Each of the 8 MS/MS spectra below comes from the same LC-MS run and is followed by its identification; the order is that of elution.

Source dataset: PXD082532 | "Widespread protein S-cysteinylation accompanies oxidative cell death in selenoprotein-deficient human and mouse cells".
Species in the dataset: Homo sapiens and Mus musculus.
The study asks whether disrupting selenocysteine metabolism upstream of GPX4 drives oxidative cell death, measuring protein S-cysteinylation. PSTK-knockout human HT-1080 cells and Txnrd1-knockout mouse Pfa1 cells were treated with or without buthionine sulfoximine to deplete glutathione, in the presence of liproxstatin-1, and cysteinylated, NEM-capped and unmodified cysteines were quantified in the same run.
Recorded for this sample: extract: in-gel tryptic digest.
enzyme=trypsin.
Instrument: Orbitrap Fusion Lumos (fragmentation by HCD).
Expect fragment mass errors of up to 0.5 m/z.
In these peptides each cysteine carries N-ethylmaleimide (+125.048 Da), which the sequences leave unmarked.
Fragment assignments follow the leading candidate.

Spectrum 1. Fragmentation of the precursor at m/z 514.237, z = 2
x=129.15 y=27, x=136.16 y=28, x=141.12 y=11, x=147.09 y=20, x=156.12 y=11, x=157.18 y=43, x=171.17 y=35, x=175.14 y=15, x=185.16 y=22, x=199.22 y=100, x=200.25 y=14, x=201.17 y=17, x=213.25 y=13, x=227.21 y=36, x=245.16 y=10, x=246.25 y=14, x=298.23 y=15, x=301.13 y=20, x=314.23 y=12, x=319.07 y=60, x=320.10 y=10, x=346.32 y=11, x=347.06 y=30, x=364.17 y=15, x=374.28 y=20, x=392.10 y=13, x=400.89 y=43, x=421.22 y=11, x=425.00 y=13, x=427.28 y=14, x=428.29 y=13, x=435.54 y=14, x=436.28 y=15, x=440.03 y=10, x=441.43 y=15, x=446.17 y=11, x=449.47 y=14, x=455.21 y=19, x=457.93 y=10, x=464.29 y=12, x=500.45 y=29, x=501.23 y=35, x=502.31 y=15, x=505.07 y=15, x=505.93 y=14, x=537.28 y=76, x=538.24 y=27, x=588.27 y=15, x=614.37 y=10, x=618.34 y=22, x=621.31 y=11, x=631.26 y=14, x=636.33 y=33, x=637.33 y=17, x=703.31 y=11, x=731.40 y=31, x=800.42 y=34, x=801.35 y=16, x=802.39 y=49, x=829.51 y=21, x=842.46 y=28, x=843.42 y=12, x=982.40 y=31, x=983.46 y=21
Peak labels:
175.14,y1 +R
246.25,y2 +A
374.28,y3 +Q
537.28,y4 +Y
636.33,y5 +V
319.07,y5^2
392.10,b2 +CY
157.18,y1-H2O
201.17,a1
364.17,a2
136.16,Imm-Y
538.24,y4 isotope
637.33,y5 isotope
Candidates, best first:
#1 CYVYQAR (90%)

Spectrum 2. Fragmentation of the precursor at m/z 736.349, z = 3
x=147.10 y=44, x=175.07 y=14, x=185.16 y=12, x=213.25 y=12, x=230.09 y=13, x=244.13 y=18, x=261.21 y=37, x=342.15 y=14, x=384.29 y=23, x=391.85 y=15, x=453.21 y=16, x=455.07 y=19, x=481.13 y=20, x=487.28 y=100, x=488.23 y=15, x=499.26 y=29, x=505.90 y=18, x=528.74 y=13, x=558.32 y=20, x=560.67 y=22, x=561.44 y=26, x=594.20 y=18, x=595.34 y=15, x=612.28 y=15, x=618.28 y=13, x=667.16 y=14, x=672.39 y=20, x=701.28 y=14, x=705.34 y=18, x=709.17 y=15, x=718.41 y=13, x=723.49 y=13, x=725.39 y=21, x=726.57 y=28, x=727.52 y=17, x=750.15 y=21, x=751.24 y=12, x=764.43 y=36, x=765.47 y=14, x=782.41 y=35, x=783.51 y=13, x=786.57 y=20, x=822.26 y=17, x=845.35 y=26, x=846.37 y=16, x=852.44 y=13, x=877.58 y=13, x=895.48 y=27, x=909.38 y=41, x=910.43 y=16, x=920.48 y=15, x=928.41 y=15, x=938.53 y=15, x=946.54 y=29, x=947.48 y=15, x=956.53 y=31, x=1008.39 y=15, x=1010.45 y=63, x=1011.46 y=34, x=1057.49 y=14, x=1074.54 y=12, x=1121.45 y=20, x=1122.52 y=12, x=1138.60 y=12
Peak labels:
147.10,y1 +K
261.21,y2 +N
487.28,y4 +PE
705.34,y6 +M(+15.99)A
852.44,y7 +M(+15.99)
909.38,y8 +G
1010.45,y9 +T
505.90,y9^2
1138.60,y10 +Q
175.07,b2 +SS
956.53,b10
1121.45,y10-NH3
938.53,b10-H2O
558.32,y5 or b6
488.23,y4 isotope
910.43,y8 isotope
1011.46,y9 isotope
1122.52,y10-NH3 isotope
Candidates, best first:
#1 SSPGTQDLLGIQTGM(+15.99)M(+15.99)APENK (99%)

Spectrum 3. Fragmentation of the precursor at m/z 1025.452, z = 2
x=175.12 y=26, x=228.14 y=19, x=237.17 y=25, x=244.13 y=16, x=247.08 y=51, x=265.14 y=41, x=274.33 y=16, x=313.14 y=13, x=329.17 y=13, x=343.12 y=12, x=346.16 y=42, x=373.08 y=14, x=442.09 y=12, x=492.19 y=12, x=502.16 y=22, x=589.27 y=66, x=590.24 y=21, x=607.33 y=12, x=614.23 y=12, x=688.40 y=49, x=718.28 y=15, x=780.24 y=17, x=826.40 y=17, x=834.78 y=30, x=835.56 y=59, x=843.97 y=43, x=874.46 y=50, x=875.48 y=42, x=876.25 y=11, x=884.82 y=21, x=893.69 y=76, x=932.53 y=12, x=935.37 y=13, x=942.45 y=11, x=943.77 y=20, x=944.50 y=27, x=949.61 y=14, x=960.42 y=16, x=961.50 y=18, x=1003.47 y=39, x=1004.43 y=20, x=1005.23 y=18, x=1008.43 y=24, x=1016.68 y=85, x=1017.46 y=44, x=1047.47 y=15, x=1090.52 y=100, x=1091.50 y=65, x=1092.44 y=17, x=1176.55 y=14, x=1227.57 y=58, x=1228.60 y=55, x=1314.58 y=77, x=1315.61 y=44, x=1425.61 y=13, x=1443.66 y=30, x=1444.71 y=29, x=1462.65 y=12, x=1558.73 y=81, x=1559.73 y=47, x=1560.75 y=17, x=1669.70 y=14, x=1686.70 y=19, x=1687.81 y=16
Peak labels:
175.12,y1 +R
274.33,y2 +V
502.16,y3 +C
589.27,y4 +S
688.40,y5 +V
874.46,y6 +W
1003.47,y7 +E
1090.52,y8 +S
1227.57,y9 +H
614.23,y9^2
1314.58,y10 +S
1443.66,y11 +E
1558.73,y12 +D
1686.70,y13 +Q
843.97,y13^2
893.69,y14^2 +V
265.14,b2 +YT
492.19,b4 +VQ
607.33,b5 +D
960.42,b8 +ESH
1047.47,b9 +S
1176.55,b10 +E
1425.61,y11-H2O
1669.70,y13-NH3
247.08,b2-H2O
346.16,b3-H2O
718.28,b6-H2O
942.45,b8-H2O
237.17,a2
1016.68,precursor-H2O^2
1004.43,y7 isotope
1091.50,y8 isotope
1228.60,y9 isotope
1315.61,y10 isotope
1444.71,y11 isotope
1559.73,y12 isotope
1687.81,y13 isotope
Candidates, best first:
#1 YTVQDESHSEWVSCVR (99%)

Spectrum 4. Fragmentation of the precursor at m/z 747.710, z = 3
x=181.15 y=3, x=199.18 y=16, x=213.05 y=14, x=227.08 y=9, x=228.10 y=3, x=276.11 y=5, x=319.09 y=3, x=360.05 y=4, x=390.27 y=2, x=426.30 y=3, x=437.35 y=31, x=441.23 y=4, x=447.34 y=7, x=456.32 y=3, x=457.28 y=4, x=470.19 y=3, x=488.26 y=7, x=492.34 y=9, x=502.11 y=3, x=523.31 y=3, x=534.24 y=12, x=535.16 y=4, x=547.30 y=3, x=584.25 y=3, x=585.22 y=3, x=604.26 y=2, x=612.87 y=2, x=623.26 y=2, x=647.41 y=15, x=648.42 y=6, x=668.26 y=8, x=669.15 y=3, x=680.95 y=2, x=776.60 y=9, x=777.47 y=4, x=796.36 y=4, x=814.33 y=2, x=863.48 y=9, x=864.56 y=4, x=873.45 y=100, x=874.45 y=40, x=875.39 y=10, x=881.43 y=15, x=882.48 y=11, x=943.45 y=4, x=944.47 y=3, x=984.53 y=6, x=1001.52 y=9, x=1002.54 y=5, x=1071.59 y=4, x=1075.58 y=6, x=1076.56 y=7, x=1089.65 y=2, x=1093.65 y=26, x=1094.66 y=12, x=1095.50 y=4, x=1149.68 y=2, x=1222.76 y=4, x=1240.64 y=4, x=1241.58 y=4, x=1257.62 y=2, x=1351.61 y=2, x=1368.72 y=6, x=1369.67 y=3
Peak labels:
390.27,y4
447.34,y5 +G
534.24,y6 +S
647.41,y7 +L
776.60,y8 +E
873.45,y9 +P
437.35,y9^2
1001.52,y10 +Q
680.95,y13^2 +PDF
199.18,b2 +(+42.01)-VG
426.30,b4 +VK
523.31,b5 +P
881.43,b9
1093.65,b11 +PD
547.30,b11^2
1240.64,b12 +F
1368.72,b13 +Q
984.53,y10-NH3
181.15,b2-H2O
863.48,b9-H2O
1075.58,b11-H2O
1076.56,b11-NH3
535.16,y6 isotope
648.42,y7 isotope
777.47,y8 isotope
874.45,y9 isotope
1002.54,y10 isotope
1094.66,b11 isotope
1241.58,b12 isotope
1369.67,b13 isotope
Candidates, best first:
#1 (+42.01)-VGVKPVGSDPDFQPELSGAGSR (99%)

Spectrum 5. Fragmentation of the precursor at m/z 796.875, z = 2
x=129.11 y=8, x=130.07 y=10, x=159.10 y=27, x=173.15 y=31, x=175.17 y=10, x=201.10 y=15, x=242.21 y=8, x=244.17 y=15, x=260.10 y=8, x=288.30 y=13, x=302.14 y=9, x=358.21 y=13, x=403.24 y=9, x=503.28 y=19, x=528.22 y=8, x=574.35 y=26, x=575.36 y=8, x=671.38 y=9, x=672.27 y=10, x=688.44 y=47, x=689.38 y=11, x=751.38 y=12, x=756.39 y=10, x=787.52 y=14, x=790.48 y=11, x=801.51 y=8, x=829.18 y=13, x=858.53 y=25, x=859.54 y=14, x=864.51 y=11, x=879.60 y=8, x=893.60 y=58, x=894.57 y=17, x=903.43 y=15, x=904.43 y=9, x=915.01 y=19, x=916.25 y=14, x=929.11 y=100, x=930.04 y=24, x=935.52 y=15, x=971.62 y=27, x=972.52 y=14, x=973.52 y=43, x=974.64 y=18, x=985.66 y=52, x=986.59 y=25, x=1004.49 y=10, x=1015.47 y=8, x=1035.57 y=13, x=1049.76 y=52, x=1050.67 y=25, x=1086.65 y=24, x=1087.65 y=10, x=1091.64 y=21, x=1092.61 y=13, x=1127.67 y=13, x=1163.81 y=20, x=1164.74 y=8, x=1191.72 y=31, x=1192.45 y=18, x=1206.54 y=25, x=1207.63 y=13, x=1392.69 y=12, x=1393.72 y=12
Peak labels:
244.17,y2 +PK
358.21,y3 +N
528.22,y5 +AV
756.39,y6 +C
903.43,y7 +F
1004.49,y8 +T
1091.64,y9 +S
1206.54,y10 +D
1392.69,y11 +W
201.10,b2 +VT
129.11,y1-H2O
130.07,y1-NH3
672.27,b6-H2O
173.15,a2
159.10,Imm-W
904.43,y7 isotope
1092.61,y9 isotope
1207.63,y10 isotope
1393.72,y11 isotope
Candidates, best first:
#1 VTWDSTFCAVNPK (99%)

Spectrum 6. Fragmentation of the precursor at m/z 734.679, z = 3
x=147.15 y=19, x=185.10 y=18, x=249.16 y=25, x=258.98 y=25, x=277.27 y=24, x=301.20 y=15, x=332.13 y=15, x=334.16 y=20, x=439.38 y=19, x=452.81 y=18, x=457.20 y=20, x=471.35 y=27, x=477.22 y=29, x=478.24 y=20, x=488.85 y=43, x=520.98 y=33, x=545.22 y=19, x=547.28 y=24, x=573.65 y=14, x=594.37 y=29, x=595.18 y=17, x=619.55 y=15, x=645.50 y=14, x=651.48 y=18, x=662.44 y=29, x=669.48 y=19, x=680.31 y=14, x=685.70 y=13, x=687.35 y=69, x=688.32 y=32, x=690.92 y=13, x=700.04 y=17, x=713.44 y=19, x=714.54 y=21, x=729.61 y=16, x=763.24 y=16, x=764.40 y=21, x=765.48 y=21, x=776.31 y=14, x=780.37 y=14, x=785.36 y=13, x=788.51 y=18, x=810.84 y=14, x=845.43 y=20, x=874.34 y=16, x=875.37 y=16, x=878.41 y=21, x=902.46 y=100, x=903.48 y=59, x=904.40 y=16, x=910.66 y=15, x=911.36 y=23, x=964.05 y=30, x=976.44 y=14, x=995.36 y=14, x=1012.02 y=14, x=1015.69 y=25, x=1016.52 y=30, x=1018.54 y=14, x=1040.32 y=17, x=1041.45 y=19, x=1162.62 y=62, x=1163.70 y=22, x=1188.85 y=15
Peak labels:
147.15,y1 +K
477.22,y4 +SQD
687.35,y6 +PL
788.51,y7 +T
845.43,y8 +G
902.46,y9 +G
1015.69,y10 +I
1162.62,y11 +F
700.04,y13^2 +HV
878.41,y15^2 +EC
334.16,b3 +M(+15.99)EG
471.35,b7^2
520.98,b8^2 +V
594.37,b9^2 +F
249.16,a2
776.31,a6
688.32,y6 isotope
903.48,y9 isotope
1163.70,y11 isotope
Candidates, best first:
#1 M(+15.99)EGLECHVFIGGTPLSQDK (99%)

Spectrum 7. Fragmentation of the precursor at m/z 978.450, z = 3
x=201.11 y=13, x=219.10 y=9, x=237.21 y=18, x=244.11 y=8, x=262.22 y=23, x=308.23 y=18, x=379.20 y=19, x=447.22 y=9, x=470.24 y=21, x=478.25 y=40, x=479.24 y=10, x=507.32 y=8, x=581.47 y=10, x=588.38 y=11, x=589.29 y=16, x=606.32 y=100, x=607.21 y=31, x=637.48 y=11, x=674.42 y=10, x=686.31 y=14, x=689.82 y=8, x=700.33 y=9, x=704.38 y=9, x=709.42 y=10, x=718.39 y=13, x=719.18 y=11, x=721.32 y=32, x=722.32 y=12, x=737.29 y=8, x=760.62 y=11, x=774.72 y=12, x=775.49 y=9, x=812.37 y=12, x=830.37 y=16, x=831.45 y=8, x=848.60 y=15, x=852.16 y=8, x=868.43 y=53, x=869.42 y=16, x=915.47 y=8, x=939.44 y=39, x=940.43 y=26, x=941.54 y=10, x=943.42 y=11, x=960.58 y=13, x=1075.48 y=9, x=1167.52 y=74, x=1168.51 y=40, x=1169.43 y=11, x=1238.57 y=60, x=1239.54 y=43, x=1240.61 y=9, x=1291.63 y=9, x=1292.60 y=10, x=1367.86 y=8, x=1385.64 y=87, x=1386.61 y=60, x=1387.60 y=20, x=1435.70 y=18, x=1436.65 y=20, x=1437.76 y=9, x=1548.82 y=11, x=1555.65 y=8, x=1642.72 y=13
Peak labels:
262.22,y2 +SR
478.25,y4 +SE
721.32,y6 +DQ
868.43,y7 +F
939.44,y8 +A
470.24,y8^2
1167.52,y9 +C
1238.57,y10 +A
1385.64,y11 +F
1555.65,y13 +GI
1642.72,y14 +S
237.21,b2 +VH
308.23,b3 +A
379.20,b4 +A
960.58,b10
1075.48,b11 +D
1291.63,b13 +SE
689.82,b14^2 +S
1435.70,b15 +G
718.39,b15^2
1548.82,b16 +I
848.60,b17^2 +F
244.11,y2-H2O
704.38,y6-NH3
219.10,b2-H2O
686.31,b7-NH3
830.37,b9-NH3
637.48,b13-H2O^2
709.42,b15-H2O^2
588.38,b6-H2O or y5-H2O
589.29,y5-NH3 or b6-NH3
606.32,y5 or b6
479.24,y4 isotope
722.32,y6 isotope
831.45,b9-NH3 isotope
869.42,y7 isotope
940.43,y8 isotope
1168.51,y9 isotope
1239.54,y10 isotope
1386.61,y11 isotope
Candidates, best first:
#1 VHAAVQPGSLDSESGIFACAFDQSESR (99%)

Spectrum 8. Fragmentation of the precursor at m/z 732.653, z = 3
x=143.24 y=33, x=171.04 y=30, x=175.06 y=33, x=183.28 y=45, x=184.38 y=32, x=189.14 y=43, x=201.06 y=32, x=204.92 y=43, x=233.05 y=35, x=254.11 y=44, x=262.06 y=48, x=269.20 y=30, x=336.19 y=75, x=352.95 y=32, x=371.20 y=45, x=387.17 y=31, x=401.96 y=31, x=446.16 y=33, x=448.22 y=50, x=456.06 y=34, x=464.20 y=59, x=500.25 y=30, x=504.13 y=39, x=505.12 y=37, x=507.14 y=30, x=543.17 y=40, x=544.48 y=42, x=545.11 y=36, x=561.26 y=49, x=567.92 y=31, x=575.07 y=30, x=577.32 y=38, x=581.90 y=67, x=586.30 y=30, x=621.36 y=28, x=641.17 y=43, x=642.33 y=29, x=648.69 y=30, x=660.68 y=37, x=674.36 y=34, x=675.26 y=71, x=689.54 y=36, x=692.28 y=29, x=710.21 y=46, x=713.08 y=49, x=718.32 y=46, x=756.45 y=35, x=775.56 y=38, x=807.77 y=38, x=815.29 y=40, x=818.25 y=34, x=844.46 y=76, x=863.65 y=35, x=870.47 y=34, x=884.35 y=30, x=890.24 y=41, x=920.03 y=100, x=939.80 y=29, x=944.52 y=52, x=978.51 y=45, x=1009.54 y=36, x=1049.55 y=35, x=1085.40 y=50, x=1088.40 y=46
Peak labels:
189.14,y2 +GI
336.19,y3 +M(+15.99)
464.20,y4 +Q
577.32,y5 +I
692.28,y6 +D
446.16,b5
561.26,b6 +D
1009.54,b10
171.04,y2-H2O
Candidates, best first:
#1 ETASGDVDSFYNFADIQM(+15.99)GI (99%)